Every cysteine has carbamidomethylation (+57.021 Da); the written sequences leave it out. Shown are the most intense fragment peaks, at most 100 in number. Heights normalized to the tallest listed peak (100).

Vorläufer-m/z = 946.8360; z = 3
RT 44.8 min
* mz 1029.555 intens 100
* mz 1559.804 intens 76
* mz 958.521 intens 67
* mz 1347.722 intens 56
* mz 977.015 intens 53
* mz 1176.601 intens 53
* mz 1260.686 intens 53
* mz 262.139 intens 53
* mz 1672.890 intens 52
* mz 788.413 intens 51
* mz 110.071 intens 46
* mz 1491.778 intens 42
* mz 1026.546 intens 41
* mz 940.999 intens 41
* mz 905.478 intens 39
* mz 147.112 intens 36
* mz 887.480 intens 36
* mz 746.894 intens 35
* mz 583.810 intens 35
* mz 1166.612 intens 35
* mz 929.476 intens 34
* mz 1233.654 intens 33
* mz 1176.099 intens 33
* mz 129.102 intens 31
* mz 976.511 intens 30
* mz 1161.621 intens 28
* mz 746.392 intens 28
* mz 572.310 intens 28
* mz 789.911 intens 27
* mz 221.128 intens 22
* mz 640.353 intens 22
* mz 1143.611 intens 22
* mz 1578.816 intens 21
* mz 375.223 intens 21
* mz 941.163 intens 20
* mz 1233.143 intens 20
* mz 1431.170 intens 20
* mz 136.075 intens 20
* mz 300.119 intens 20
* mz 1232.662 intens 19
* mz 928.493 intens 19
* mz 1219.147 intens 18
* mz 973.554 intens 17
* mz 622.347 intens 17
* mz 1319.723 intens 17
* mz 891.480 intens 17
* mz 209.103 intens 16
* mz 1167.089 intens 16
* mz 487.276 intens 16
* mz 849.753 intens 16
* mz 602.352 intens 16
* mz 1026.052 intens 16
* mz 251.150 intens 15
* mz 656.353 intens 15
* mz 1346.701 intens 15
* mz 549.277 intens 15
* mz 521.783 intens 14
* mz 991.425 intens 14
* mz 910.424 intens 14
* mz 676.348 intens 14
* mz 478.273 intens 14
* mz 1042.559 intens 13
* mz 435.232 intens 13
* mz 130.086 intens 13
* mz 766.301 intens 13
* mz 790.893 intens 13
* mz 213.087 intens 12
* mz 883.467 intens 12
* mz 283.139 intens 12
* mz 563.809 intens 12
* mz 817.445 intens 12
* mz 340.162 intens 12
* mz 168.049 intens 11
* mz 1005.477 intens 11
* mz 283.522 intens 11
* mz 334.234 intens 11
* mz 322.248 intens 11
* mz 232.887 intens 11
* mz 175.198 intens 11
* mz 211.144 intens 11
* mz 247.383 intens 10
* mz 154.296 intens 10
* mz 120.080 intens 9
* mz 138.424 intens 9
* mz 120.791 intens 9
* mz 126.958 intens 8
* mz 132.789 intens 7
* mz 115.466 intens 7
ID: TFGSRPITLSTVSPDLHAAVGENLLDK
Confidence in the match: 0.99
Mods: none | Formula: C125H204N34O41 | Calculated monoisotopic mass: 2837.4923 Da | Precursor mass error: -2.2 ppm | Cleavages seen: 16 of 26 | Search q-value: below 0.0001 | Observed mass: 2837.486 Da | Order taken from the database: T1-R5, P6-L9, S10-T11, P14-D15, G21-E22
Fragment annotation: imm H = 110.071 | imm F = 120.080 | y1-H2O = 129.102 | y1-NH3 = 130.086 | y1 = 147.112 | internal-HA = 209.103 | internal-PI = 211.144 | internal-PD = 213.087 | a2 = 221.128 | internal-LH = 251.150 | y2 = 262.139 | internal-SPD = 300.119 | y3 = 375.223 | b9-H2O^2 = 478.273 | b9^2 = 487.276 | b10-H2O^2 = 521.783 | b5 = 549.277 | b11-H2O^2 = 572.310 | y11^2 = 583.810 | y5 = 602.352 | y12^2 = 640.353 | y14^2 = 746.392 | y14^2+i = 746.894 | y7 = 788.413 | y15^2 = 789.911 | y8 = 887.480 | b17^2 = 905.478 | b18^2 = 940.999 | precursor-NH3^3 = 941.163 | y9 = 958.521 | b9 = 973.554 | b19^2 = 976.511 | b19^2+i = 977.015 | b20^2 = 1026.052 | y10 = 1029.555 | b10-H2O = 1042.559 | b11-H2O = 1143.611 | b11 = 1161.621 | y11 = 1166.612 | b23-H2O^2 = 1167.089 | b23^2 = 1176.099 | b23^2+i = 1176.601 | b12 = 1260.686 | a13 = 1319.723 | b26^2 = 1346.701 | b13 = 1347.722 | y14 = 1491.778 | b15 = 1559.804 | y15 = 1578.816 | b16 = 1672.890

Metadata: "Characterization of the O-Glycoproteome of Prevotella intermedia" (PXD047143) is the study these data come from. The sample was taken from Prevotella intermedia ATCC 25611 = DSM 20706. Conditions of this sample: strain: ATCC 25611. The sample was digested using trypsin. Which instrument? Orbitrap Fusion Lumos.